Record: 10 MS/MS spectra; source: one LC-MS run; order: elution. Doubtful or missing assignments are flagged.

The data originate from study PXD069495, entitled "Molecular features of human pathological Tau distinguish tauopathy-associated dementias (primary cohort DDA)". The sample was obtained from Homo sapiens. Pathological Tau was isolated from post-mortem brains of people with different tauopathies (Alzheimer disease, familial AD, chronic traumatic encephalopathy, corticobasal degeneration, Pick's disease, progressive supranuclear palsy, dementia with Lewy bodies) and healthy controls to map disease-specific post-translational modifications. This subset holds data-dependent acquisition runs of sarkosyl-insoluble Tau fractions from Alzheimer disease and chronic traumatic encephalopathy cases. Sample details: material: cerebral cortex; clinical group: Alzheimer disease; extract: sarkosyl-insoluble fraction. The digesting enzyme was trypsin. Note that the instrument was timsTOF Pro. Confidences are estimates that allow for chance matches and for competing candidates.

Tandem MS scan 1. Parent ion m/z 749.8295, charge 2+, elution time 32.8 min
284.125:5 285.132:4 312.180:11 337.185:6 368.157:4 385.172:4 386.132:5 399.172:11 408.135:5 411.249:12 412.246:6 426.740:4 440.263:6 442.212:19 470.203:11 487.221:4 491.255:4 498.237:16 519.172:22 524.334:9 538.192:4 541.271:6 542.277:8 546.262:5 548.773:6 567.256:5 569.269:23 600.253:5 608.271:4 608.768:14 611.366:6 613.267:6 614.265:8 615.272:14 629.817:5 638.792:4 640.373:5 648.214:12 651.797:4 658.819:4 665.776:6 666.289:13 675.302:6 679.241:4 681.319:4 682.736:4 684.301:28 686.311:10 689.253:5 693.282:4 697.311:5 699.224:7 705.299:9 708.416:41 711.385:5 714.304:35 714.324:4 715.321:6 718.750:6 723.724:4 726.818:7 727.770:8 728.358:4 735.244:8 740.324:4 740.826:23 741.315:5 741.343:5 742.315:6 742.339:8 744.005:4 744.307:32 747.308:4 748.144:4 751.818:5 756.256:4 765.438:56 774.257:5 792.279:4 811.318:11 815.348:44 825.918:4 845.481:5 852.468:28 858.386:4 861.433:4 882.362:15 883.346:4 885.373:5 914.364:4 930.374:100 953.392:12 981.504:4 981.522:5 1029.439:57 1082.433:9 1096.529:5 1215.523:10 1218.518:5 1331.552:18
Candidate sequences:
1) APDWVDAEEC[Propionamide]HR, 0.99
Ions assigned:
| m/z | ion |
|---|---|
| 312.18 | y(2) |
| 615.27 | y(4) |
| 744.31 | y(5) |
| 815.35 | y(6) |
| 930.37 | y(7) |
| 1029.44 | y(8) |
| 1215.52 | y(9) |
| 608.27 | y(9)^2+ |
| 665.78 | y(10)^2+ |
| 714.30 | y(11)^2+ |
| 284.13 | b(3) |
| 470.20 | b(4) |
| 569.27 | b(5) |
| 684.30 | b(6) |
| 399.17 | y(6)-H2O^2+ |
| 705.30 | y(11)-H2O^2+ |
| 666.29 | b(6)-H2O |
| 442.21 | a(4) |
| 740.83 | parent-H2O^2+ |
| 741.32 | parent-NH3^2+ |
| 498.24 | int PDWV |
| 613.27 | int PDWVD |

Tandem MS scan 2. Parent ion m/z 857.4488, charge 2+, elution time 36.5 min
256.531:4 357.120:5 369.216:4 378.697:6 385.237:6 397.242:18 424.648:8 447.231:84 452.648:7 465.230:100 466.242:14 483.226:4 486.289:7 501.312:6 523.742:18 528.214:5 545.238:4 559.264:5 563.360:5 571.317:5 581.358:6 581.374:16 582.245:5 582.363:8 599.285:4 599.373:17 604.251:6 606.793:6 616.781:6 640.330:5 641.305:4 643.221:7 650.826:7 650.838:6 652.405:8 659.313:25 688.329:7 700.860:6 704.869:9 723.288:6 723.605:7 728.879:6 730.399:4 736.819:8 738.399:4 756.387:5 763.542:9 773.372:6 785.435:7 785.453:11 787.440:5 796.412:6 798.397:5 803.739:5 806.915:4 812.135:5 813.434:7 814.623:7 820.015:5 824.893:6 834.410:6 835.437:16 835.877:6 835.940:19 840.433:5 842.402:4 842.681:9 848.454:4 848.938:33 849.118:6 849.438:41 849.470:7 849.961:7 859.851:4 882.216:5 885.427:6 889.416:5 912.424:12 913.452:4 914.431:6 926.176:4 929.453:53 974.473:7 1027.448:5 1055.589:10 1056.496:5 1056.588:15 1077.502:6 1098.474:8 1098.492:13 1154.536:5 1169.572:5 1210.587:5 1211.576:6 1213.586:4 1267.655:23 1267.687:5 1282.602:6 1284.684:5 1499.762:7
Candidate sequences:
1) TITVALADGGRPDNTGR, 0.90
Ions assigned:
| m/z | ion |
|---|---|
| 447.23 | y(4) |
| 659.31 | y(6) |
| 929.45 | y(9) |
| 465.23 | y(9)^2+ |
| 1499.76 | y(15) |
| 806.92 | y(16)^2+ |
| 486.29 | b(5) |
| 599.37 | b(6) |
| 785.44 | b(8) |
| 1055.59 | b(11) |
| 1267.66 | b(13) |
| 545.24 | y(5)-NH3 |
| 641.31 | y(6)-H2O |
| 798.40 | y(7)-NH3 |
| 912.42 | y(9)-NH3 |
| 1027.45 | y(10)-NH3 |
| 1098.49 | y(11)-NH3 |
| 1210.59 | y(12)-H2O |
| 1211.58 | y(12)-NH3 |
| 1282.60 | y(13)-NH3 |
| 397.24 | b(4)-H2O |
| 581.36 | b(6)-H2O |
| 652.41 | b(7)-H2O |
| 848.45 | parent-H2O^2+ |
| 848.94 | parent-NH3^2+ |
| 849.44 | parent-NH3^2+ M+1 |

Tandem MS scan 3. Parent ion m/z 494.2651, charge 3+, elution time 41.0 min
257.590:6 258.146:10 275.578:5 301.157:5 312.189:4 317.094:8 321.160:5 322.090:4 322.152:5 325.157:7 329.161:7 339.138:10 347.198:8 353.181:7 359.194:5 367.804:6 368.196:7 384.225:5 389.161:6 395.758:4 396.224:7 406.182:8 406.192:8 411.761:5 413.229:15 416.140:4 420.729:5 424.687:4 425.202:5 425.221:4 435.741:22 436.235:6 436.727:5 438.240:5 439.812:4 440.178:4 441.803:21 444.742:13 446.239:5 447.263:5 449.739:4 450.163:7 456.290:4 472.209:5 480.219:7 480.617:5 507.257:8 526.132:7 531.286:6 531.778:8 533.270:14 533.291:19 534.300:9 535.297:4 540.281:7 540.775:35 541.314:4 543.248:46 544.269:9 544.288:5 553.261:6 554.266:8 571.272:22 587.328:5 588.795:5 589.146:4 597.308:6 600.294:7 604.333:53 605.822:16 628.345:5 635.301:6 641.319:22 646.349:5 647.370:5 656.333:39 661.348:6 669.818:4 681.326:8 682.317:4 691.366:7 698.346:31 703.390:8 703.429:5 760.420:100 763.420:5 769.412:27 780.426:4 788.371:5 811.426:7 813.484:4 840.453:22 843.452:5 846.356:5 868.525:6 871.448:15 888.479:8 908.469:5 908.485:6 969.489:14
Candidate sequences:
1) AAQLQEALLHC[Propionamide]GR, 0.99
Ions assigned:
| m/z | ion |
|---|---|
| 406.18 | y(3) |
| 543.25 | y(4) |
| 656.33 | y(5) |
| 769.41 | y(6) |
| 840.45 | y(7) |
| 420.73 | y(7)^2+ |
| 969.49 | y(8) |
| 605.82 | y(10)^2+ |
| 384.23 | b(4) |
| 641.32 | b(6) |
| 389.16 | y(3)-NH3 |
| 540.28 | y(9)-H2O^2+ |
| 540.78 | y(9)-NH3^2+ |
| 597.31 | y(10)-NH3^2+ |
| 661.35 | y(11)-NH3^2+ |

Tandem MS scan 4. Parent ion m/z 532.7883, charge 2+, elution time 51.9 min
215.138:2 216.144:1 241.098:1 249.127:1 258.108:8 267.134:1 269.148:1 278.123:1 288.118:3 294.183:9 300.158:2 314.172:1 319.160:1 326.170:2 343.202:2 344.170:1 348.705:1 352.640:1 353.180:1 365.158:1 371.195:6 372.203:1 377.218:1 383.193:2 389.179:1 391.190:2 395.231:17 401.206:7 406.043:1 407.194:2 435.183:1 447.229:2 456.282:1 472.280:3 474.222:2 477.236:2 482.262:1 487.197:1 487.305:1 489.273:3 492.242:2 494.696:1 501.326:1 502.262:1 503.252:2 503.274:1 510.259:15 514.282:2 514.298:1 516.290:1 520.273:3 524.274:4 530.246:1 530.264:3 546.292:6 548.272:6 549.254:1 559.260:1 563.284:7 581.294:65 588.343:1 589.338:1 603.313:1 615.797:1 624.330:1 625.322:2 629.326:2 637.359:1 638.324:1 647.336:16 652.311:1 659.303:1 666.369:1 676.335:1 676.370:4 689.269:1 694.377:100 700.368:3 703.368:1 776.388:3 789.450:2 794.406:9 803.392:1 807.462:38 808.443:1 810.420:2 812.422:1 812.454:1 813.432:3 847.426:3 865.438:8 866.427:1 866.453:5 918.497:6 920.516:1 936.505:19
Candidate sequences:
1) GAEILADTFK, 0.99
Ions assigned:
| m/z | ion |
|---|---|
| 294.18 | y(2) |
| 395.23 | y(3) |
| 510.26 | y(4) |
| 581.29 | y(5) |
| 694.38 | y(6) |
| 807.46 | y(7) |
| 936.51 | y(8) |
| 258.11 | b(3) |
| 371.20 | b(4) |
| 377.22 | y(3)-H2O |
| 492.24 | y(4)-H2O |
| 563.28 | y(5)-H2O |
| 676.37 | y(6)-H2O |
| 789.45 | y(7)-H2O |
| 918.50 | y(8)-H2O |
| 353.18 | b(4)-H2O |
| 524.27 | parent-NH3^2+ |
| 288.12 | int ADT |
| 300.16 | int LAD |
| 314.17 | int AEI |
| 401.21 | int LADT |

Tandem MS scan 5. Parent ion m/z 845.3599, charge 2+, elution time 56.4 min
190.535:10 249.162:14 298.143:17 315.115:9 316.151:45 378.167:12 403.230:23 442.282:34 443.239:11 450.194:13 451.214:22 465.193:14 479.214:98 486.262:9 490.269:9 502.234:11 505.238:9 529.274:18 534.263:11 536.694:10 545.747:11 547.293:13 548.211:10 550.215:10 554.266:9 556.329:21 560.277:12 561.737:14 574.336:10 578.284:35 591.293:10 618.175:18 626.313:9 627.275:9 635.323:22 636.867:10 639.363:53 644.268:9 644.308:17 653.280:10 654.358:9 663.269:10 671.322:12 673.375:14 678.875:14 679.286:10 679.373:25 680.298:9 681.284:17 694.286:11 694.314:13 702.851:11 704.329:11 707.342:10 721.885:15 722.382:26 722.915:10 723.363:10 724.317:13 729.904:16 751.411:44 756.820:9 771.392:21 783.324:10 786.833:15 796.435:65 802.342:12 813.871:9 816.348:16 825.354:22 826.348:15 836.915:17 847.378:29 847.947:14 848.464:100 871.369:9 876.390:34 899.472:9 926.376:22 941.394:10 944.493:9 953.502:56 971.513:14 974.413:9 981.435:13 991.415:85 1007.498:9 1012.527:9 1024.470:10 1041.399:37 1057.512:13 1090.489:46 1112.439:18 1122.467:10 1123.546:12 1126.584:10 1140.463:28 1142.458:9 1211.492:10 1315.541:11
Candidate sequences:
1) DSLYVDGDC[Propionamide]TM[Oxidation]DIR, 0.90
Ions assigned:
| m/z | ion |
|---|---|
| 403.23 | y(3) |
| 825.35 | y(6) |
| 1112.44 | y(9) |
| 1211.49 | y(10) |
| 316.15 | b(3) |
| 479.21 | b(4) |
| 578.28 | b(5) |
| 1140.46 | b(10) |
| 876.39 | y(7)-CH4SO |
| 548.21 | y(9)-NH3^2+ |
| 298.14 | b(3)-H2O |
| 560.28 | b(5)-H2O |

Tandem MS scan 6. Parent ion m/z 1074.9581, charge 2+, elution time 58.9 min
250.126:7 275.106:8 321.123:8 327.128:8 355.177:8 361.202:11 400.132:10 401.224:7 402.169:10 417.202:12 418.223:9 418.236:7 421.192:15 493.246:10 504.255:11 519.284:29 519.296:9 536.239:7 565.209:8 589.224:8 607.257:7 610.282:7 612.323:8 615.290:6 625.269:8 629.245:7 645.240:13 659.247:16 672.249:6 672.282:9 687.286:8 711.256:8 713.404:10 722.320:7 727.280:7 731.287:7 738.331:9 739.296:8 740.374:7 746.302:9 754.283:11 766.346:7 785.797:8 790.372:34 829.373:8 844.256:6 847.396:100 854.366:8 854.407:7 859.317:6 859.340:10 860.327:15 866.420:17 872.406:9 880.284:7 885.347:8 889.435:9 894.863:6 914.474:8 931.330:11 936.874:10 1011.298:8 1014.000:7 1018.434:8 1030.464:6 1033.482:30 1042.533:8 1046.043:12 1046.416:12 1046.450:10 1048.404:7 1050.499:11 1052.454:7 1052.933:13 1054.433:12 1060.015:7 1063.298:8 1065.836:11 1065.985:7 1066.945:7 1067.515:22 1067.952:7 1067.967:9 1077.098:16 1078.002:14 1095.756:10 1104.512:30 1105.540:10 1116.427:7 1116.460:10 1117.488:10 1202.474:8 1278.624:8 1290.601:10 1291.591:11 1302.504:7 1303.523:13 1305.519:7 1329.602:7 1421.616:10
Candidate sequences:
1) GGPGSEC[Propionamide]AEWAWGPC[Propionamide]TPSSK, 0.90
Ions assigned:
| m/z | ion |
|---|---|
| 418.22 | y(4) |
| 519.28 | y(5) |
| 790.37 | y(7) |
| 847.40 | y(8) |
| 1033.48 | y(9) |
| 1104.51 | y(10) |
| 1290.60 | y(11) |
| 1046.45 | y(19)^2+ |
| 659.25 | b(7) |
| 859.32 | b(9) |
| 1116.43 | b(11) |
| 1302.50 | b(12) |
| 829.37 | y(8)-H2O |

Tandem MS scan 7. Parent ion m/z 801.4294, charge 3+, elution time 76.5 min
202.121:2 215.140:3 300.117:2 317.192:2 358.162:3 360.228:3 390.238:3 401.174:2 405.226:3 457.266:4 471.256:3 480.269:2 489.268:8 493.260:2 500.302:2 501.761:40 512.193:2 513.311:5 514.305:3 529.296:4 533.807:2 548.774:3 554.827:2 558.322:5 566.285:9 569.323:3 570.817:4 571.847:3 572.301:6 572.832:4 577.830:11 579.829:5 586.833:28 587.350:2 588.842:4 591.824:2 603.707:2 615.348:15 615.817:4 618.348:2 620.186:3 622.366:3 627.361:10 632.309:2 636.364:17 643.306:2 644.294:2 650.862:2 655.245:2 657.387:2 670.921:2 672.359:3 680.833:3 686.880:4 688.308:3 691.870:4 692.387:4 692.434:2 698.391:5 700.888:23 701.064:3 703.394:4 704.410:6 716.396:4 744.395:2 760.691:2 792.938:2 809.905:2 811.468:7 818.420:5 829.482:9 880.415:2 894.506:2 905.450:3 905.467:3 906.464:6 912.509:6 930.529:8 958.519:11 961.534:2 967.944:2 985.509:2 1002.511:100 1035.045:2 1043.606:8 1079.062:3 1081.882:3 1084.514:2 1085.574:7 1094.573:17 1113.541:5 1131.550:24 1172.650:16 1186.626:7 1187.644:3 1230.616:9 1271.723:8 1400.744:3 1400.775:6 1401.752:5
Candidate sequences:
1) LVSVASTGTPAM[Oxidation]VDANNGLVTKLK, 0.60
Ions assigned:
| m/z | ion |
|---|---|
| 1172.65 | y(11) |
| 586.83 | y(11)^2+ |
| 1271.72 | y(12) |
| 636.36 | y(12)^2+ |
| 1002.51 | y(20)^2+ |
| 1131.55 | b(12) |
| 1230.62 | b(13) |
| 577.83 | y(11)-H2O^2+ |
| 627.36 | y(12)-H2O^2+ |
| 1400.74 | y(13)-H2O |
| 1401.75 | y(13)-NH3 |
| 700.89 | y(13)-H2O^2+ |
| 1113.54 | b(12)-H2O |

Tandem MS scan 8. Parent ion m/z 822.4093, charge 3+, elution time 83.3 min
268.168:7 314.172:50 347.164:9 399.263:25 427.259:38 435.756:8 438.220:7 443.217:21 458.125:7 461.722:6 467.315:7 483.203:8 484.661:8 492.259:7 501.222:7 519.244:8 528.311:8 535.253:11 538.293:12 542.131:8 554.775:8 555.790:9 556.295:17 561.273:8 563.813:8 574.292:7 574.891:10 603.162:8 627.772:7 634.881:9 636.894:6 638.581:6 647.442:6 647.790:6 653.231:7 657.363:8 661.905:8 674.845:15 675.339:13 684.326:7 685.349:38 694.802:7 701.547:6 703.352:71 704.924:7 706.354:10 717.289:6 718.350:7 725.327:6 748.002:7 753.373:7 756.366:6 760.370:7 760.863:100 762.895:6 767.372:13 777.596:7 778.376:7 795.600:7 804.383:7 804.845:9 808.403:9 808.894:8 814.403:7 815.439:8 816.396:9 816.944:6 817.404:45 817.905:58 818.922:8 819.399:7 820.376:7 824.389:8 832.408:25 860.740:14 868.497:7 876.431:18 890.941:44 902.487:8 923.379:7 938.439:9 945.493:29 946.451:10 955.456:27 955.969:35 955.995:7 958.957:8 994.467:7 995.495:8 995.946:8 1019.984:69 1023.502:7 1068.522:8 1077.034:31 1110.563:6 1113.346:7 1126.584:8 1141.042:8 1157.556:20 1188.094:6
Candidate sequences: no peptide assigned

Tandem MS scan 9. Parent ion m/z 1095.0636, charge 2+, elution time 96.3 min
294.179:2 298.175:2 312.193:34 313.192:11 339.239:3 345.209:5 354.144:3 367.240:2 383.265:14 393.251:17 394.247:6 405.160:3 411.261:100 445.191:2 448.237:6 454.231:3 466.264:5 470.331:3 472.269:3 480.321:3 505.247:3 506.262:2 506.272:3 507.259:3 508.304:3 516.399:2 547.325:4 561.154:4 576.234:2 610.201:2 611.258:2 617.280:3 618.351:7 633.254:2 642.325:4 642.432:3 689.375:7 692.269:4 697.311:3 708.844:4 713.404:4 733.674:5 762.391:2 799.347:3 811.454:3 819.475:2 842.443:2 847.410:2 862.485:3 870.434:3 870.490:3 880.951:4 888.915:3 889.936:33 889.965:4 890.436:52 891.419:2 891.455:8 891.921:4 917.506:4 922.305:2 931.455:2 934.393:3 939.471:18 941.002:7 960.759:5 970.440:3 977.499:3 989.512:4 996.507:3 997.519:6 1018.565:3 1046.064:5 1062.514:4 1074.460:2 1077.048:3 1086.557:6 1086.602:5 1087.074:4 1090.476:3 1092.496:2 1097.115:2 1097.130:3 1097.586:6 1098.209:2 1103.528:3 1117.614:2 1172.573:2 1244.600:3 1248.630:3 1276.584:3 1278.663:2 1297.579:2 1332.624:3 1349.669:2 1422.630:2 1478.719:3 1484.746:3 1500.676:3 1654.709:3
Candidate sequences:
1) TPLVPGFEC[Propionamide]SGIVEALGDSVK, 0.90
Ions assigned:
| m/z | ion |
|---|---|
| 448.24 | y(4) |
| 618.35 | y(6) |
| 689.38 | y(7) |
| 917.51 | y(9) |
| 889.94 | y(17)^2+ |
| 939.47 | y(18)^2+ |
| 312.19 | b(3) |
| 411.26 | b(4) |
| 508.30 | b(5) |
| 294.18 | b(3)-H2O |
| 393.25 | b(4)-H2O |
| 547.33 | b(6)-H2O |
| 383.27 | a(4) |
| 480.32 | a(5) |
| 1086.56 | parent-NH3^2+ |
| 692.27 | int PGFEC[Propionamide]S |
| 890.44 | y(17)^2+ M+1 |

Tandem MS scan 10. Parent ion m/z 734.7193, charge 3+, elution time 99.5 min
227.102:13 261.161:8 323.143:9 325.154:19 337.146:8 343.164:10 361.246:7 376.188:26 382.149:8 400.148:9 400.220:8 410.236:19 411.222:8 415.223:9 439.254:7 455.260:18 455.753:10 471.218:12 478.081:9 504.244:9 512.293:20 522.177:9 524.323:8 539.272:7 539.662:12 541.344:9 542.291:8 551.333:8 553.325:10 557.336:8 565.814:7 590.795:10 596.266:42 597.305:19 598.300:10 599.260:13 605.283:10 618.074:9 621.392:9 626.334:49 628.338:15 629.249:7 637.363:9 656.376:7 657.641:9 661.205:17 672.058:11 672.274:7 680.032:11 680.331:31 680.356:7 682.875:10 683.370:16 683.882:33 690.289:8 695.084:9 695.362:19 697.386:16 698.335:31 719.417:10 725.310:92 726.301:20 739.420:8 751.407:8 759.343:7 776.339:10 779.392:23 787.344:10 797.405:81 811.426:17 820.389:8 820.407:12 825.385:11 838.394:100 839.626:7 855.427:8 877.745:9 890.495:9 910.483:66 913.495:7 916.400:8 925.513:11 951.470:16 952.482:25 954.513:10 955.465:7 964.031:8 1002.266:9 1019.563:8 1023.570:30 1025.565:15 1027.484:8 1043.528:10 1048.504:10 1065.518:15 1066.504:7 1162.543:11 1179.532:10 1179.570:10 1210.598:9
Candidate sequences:
1) VPEGDVTVILNNLLEGYDNK, 0.99
Ions assigned:
| m/z | ion |
|---|---|
| 596.27 | y(5) |
| 725.31 | y(6) |
| 838.39 | y(7) |
| 951.47 | y(8) |
| 1065.52 | y(9) |
| 1179.57 | y(10) |
| 698.34 | b(7) |
| 797.41 | b(8) |
| 910.48 | b(9) |
| 1023.57 | b(10) |
| 820.39 | y(7)-H2O |
| 1048.50 | y(9)-NH3 |
| 1162.54 | y(10)-NH3 |
| 1043.53 | y(19)-NH3^2+ |
| 680.33 | b(7)-H2O |
| 779.39 | b(8)-H2O |
| 455.26 | int ILNN |